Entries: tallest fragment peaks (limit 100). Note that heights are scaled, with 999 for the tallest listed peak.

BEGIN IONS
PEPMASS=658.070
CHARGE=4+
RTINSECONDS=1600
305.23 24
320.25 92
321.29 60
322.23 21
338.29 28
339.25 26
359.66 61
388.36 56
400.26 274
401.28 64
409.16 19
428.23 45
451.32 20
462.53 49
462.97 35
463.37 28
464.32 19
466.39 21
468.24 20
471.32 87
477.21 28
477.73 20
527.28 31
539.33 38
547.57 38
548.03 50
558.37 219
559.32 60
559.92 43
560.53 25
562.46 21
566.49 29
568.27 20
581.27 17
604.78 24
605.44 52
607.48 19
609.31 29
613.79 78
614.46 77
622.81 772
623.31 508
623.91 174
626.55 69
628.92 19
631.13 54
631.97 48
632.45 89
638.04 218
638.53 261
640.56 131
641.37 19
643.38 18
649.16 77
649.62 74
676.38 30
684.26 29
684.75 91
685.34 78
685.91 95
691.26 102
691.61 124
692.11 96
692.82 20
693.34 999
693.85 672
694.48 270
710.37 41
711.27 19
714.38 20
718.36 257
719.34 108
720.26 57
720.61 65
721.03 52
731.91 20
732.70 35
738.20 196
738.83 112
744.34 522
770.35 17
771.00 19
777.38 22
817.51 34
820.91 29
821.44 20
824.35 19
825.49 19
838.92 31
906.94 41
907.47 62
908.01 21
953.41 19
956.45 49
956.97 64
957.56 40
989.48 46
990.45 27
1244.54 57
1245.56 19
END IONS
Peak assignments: y_4 at 400.26, y_5 +A at 471.32, y_6 +S at 558.37, y_7 +C[Carbamidomethyl] at 718.36, y_8 +V at 817.51, y_10 +GD at 989.48, y_13 +PGT at 1244.54, y_13 2+ at 622.81, b_5 at 468.24, b_7 +LE at 710.37, b_10 2+ +NEK[TMTpro] at 693.34, b_13 2+ +PGT at 820.91, b_15 2+ +GD at 906.94, b_16 3+ +V at 638.04, b_17 3+ +C[Carbamidomethyl] at 691.61, b_19 3+ +SA at 744.34, y_4 13C at 401.28, y_6 13C at 559.32, b_7 13C at 711.27, y_7 13C at 719.34, y_10 13C at 990.45, y_13 13C at 1245.56
Interpretation: GDHASLENEK[TMTpro]PGTGDVC[Carbamidomethyl]SAPAGR (very strong)
Chemical formula: C101[13C]7H174N32[15N]2O40S; Monoisotopic mass: 2628.2523 Da; Matched intensity: 44%; Cleavages seen: 9 of 22; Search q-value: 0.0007; From protein: Raftlin (RFTN1, Q14699); Residues: 195-217; Taxon: Homo sapiens; Measured neutral mass: 2628.251 Da; Order taken from the database: G1-S5, L6-E7, N8-K10, P11-T13, G14-D15, P20-R23

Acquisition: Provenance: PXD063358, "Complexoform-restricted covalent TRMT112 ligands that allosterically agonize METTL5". Source organism: Homo sapiens. Conditions of this sample: strain: Ramos; material: cells; extract: streptavidin enrichment of probe-labelled proteins (protein-directed ABPP); method: TMT multiplex, MS3, Orbitrap; multiplexed conditions: DMSO or competitors FWG-1A, FWG-1B, FWG-2A, FWG-2B (50 µM, 3 h) followed by alkyne probes FWG-3A, FWG-3B, FWG-4A, FWG-4B (10 µM, 1 h); fraction: 03. Protease for the digest: trypsin. For these spectra the fragmentation method was CID. The fragment scans are low resolution (about ±0.5 m/z).